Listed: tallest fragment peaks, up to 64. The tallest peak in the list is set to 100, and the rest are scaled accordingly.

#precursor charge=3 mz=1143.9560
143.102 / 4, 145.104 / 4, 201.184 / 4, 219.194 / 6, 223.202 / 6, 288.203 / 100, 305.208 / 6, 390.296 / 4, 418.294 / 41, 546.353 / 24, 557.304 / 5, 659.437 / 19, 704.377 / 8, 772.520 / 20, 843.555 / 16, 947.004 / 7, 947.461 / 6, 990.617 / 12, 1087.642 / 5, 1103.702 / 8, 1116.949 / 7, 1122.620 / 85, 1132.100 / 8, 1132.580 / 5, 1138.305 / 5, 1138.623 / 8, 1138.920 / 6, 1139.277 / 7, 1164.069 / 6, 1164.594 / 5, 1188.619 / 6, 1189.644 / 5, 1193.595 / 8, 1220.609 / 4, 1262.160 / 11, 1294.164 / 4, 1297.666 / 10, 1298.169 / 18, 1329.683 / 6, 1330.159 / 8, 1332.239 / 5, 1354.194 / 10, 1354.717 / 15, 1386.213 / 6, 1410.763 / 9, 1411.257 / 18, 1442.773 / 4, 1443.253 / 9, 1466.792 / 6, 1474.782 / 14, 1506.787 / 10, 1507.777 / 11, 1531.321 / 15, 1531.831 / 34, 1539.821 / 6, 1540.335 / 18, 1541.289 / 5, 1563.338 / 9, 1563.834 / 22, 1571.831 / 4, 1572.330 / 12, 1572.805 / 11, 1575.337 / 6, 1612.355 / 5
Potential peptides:
#1 (+304.21)-LQLLAFIGALEVFVM(+15.99)RDFVGGEFPGDLR, high
Mass error: -0.3 ppm
Cleavages seen: 12 of 27
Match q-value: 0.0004
Protein match: Protein fucoxanthin chlorophyll a/c protein (Lhcf9, B7G955)
Taxon: Phaeodactylum tricornutum
Peak assignments:
m/z 288.203: y2
m/z 390.296: a1
m/z 418.294: b1
m/z 546.353: b2
m/z 557.304: y5
m/z 659.437: b3
m/z 704.377: y6
m/z 772.520: b4
m/z 843.555: b5
m/z 947.461: y9
m/z 990.617: b6
m/z 1103.702: b7
m/z 1122.620: prec-CH4SO^3+
m/z 1164.069: y21^2+
m/z 1188.619: y22-CH4SO^2+
m/z 1193.595: y11
m/z 1220.609: y22^2+
m/z 1262.160: y23-CH4SO^2+
m/z 1294.164: y23^2+
m/z 1297.666: y24-CH4SO^2+
m/z 1298.169: y24-CH4SO^2+ 13C
m/z 1329.683: y24^2+
m/z 1354.717: b22-H2O^2+
m/z 1386.213: y25^2+
m/z 1410.763: y26-CH4SO^2+
m/z 1411.257: y26-CH4SO^2+ 13C
m/z 1442.773: y26^2+
m/z 1474.782: y27-CH4SO^2+
m/z 1506.787: y27^2+
m/z 1563.338: b26-NH3^2+
m/z 1563.834: b26-NH3^2+ 13C
m/z 1571.831: b26^2+
m/z 1572.330: b26^2+ 13C

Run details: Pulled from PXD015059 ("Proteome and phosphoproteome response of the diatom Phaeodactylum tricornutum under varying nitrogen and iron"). Sample origin: Phaeodactylum tricornutum. Conditions of this sample: material: cells. The protein sample was treated with trypsin for digestion. The instrument in this experiment was LTQ Orbitrap Velos.